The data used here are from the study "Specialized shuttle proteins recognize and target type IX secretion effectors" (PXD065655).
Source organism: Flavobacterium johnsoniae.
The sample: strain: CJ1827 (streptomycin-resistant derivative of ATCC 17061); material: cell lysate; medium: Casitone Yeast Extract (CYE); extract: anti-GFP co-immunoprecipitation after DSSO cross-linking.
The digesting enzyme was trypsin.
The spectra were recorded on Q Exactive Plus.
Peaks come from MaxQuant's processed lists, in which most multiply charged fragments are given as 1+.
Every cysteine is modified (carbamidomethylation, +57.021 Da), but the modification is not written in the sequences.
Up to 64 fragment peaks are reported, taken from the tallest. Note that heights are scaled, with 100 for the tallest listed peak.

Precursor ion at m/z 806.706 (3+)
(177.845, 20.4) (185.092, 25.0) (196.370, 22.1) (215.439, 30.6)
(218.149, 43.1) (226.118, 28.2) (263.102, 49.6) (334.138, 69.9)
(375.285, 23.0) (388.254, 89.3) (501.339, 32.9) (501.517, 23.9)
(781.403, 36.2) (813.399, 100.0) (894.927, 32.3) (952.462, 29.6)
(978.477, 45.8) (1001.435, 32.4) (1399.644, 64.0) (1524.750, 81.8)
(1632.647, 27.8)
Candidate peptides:
* (pyro)-QAAFDNYTTTDDHGM(ox)HIIGLAK - good
Mods: cyclisation to pyroglutamate on the N-terminus and oxidation on M15; Formula: C105H156N28O36S; Theoretical neutral mass: 2417.0958 Da; Bond coverage: 6 of 21; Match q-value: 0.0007; Order taken from the database: Q1-N6, T9-I17, G19-L20, A21-K22
What each peak is: 218.149 -> y2; 226.118 -> a3; 263.102 -> int FD; 334.138 -> int AFD; 388.254 -> y4; 501.339 -> y5; 781.403 -> y15-CH4SO^2; 813.399 -> y15^2; 894.927 -> y16^2; 1524.750 -> y14